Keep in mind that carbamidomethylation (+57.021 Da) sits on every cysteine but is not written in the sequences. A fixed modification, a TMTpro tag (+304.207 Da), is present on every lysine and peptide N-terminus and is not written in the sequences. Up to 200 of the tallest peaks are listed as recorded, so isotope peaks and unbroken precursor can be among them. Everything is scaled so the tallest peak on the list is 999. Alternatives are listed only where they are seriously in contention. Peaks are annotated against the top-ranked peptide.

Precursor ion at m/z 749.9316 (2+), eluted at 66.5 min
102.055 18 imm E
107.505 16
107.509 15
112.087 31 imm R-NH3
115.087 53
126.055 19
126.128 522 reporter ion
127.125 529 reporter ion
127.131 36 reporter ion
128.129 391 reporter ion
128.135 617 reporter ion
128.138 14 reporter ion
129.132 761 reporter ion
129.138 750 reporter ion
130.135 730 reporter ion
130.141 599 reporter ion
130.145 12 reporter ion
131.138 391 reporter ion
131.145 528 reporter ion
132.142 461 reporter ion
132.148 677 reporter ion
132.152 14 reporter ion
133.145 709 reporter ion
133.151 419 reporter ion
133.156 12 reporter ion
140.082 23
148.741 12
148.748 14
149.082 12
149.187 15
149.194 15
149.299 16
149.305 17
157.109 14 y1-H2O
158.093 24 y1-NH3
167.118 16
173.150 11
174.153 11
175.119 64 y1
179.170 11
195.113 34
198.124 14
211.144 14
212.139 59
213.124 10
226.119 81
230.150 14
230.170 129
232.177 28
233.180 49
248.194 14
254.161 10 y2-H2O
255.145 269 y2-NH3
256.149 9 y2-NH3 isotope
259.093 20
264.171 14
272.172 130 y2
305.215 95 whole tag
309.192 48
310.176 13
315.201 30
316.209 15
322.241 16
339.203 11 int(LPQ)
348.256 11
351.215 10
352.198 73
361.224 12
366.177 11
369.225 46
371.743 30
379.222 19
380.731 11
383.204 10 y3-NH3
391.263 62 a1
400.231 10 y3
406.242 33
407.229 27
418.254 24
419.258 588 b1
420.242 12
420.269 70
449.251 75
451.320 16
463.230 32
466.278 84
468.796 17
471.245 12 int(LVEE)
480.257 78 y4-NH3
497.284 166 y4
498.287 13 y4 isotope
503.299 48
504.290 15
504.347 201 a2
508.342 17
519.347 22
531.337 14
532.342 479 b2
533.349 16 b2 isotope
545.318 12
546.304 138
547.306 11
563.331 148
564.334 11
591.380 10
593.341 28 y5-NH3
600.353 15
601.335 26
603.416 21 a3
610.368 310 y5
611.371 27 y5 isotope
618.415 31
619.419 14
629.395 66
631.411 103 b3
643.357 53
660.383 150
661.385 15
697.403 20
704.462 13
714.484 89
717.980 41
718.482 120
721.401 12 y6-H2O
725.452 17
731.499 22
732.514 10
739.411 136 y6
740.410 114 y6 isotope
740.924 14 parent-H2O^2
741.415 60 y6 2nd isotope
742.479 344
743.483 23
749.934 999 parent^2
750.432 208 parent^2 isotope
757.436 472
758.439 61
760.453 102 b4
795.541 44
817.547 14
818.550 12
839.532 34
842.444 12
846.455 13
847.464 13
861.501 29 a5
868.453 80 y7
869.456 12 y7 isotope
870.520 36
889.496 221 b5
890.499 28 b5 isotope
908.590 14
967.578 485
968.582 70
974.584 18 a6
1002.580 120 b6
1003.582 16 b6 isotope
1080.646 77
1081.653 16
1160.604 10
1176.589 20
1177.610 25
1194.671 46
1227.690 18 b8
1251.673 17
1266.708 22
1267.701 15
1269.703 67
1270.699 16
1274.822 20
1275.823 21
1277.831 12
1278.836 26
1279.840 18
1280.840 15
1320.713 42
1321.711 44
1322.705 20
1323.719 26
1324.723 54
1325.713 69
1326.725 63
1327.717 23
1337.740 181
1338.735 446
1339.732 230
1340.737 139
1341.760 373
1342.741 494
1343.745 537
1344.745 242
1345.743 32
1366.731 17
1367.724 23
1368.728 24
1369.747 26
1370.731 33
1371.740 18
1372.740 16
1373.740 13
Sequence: NLVEELPQPR (0.98)
Elemental formula: C60[13C]7H112N16[15N]2O20 | Calculated mass: 1497.8476 Da | Error: +0.7 ppm | Matched intensity: 62% | Bond coverage: 9 of 9 | From protein: Large ribosomal subunit protein uL13m (MRPL13, Q9BYD1) | Location: 140-149 | Observed mass: 1497.849 Da
Another precursor seems to contribute: NLPLPPPPPPR, charge 2, m/z 749.96; its peaks: 369.225 y3; 466.278 y4; 563.331 y5; 629.395 b3; 660.383 y6; 742.479 b4; 757.436 y7; 839.532 b5; 870.520 y8; 967.578 y9

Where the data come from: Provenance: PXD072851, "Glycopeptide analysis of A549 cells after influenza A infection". The sample: organism: Homo sapiens; influenza A virus; strain: A549; material: cells; fraction: F13. Enzyme: trypsin. Peptide fragmentation: HCD.